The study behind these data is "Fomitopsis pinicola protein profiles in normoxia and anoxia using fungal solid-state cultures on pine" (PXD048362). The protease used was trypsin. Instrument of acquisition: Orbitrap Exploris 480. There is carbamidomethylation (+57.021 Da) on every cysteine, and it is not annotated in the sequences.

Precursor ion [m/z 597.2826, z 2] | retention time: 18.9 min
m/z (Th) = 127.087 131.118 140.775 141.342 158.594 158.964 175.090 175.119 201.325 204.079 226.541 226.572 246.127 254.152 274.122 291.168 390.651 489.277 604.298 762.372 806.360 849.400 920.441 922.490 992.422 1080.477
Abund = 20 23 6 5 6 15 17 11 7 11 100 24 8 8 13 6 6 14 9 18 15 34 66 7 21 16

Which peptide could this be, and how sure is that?
ICASSADNSIR (prob. 0.99)

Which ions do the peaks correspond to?
y_9+	920.441
y_8+	849.400
y_7+	762.372
y_10+	1080.477
y_4+	489.277
b_2+	274.122
y_1+	175.119
y_5+	604.298
a_2+	246.127